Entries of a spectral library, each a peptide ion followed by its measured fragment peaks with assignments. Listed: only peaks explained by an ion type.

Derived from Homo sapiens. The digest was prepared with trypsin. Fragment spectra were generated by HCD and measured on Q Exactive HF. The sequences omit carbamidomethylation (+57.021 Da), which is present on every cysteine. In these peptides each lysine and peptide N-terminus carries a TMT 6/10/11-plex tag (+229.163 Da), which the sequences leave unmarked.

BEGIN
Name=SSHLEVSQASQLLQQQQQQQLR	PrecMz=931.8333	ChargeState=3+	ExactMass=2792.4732
{392.214, 1000} b5++
{783.419, 797} b5
{541.293, 755} b3
{540.288, 430} b8-H2O++
{882.488, 410} b6
{654.377, 387} b4
{549.293, 359} b8++
{584.812, 345} b9++
{175.119, 345} y1
{441.748, 335} b6++
{1056.554, 316} y8
{476.259, 314} b7-H2O++
{1184.613, 303} y9
{1297.698, 269} y10
{928.496, 269} y7
{619.322, 246} b10-H2O++
{672.379, 245} y5
{485.263, 239} b7++
{216.098, 231} int. SQ
{257.125, 231} int. QQ
{544.320, 224} y4
{416.262, 219} y3
{800.437, 216} y6
{230.170, 203} cleaved tag
{271.150, 191} b3++
{287.135, 177} int. SQA
{969.520, 177} b7
{951.511, 176} b7-H2O
{288.203, 168} y2
{1097.580, 166} b8
{327.692, 165} b4++
{683.351, 157} b11-H2O++
{1167.588, 144} y9-NH3
{242.150, 136} int. QL
{513.299, 132} a3
{1039.530, 117} y8-NH3
{628.332, 112} b10++
{404.234, 111} b2
{1168.607, 109} b9
{854.493, 105} a6
{158.092, 100} y1-NH3
{911.470, 96} y7-NH3
{755.424, 95} a5
{1410.780, 91} y11
{692.356, 88} b11++
{329.181, 82} int. SQL
{527.294, 82} y4-NH3
{110.072, 73} H immonium
END
Confidence in the match: 99%